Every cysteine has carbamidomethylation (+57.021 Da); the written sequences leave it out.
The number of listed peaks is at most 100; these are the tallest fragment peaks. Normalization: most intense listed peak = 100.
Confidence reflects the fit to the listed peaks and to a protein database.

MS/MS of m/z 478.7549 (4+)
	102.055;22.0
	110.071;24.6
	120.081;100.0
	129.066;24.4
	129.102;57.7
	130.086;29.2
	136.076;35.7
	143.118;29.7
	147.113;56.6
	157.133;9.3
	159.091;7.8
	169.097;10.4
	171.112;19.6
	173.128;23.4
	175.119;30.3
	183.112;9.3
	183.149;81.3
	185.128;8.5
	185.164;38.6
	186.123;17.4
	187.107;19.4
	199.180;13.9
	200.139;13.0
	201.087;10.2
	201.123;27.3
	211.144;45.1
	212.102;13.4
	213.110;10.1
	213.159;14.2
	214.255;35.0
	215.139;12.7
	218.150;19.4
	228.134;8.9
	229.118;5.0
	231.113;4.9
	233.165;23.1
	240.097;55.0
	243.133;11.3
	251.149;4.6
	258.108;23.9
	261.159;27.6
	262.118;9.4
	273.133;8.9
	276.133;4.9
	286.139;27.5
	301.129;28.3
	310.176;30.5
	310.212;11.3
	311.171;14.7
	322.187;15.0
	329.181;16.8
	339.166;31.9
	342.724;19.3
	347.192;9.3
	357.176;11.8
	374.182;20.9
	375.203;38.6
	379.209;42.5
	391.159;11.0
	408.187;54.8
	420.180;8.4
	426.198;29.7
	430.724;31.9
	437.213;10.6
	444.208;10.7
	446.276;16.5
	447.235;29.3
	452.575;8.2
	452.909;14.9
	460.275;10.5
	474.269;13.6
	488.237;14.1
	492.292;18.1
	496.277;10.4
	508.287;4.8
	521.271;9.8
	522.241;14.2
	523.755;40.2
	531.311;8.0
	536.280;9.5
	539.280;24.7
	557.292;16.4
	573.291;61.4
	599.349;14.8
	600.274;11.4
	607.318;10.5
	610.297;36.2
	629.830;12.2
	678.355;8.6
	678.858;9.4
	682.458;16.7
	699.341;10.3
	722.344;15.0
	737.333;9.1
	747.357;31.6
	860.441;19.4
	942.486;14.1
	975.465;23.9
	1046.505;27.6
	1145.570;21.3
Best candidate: EQVSLPIVADIHYHYK 99%
PTMs: none
Chemical formula: C89H134N22O25
Cleavages seen: 14 of 15
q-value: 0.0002
Observed mass: 1910.990 Da
Matched peaks:
y1: 147.113
y2: 310.176
y3: 447.235
y4: 610.297
y5: 747.357
y5(2+): 374.182
y6: 860.441
y6(2+): 430.724
y7: 975.465
y7(2+): 488.237
y8: 1046.505
y8(2+): 523.755
y9: 1145.570
y9(2+): 573.291
y10(2+): 629.830
y11(2+): 678.355
y11(3+): 452.575
b2: 258.108
b3: 357.176
b4: 444.208
b5: 557.292
y1-H2O: 129.102
y1-NH3: 130.086
b2-H2O: 240.097
b3-H2O: 339.166
b4-H2O: 426.198
b5-H2O: 539.280
a1: 102.055
a3: 329.181
int(VAD): 286.139
int(PIV): 310.212
int(ADIH): 437.213
int(PIVAD): 496.277
immonium H: 110.071
immonium Y: 136.076
y11(2+) M+1: 678.858

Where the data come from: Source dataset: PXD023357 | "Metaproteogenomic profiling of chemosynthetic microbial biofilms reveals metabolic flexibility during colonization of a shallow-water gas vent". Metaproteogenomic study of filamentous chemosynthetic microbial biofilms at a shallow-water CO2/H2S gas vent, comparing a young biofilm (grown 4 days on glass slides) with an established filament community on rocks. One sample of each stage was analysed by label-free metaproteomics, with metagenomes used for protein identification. Sample conditions: organism: microbial mat metagenome (Epsilon- and Gammaproteobacteria); material: filamentous microbial biofilm; setting: shallow-water marine gas vent, about 3 m depth; extract: total protein, Laemmli buffer and urea, in-gel trypsin digest; method: label-free nanoLC-MS/MS, C18, Q Exactive HF, data-dependent acquisition. The sample was digested using trypsin.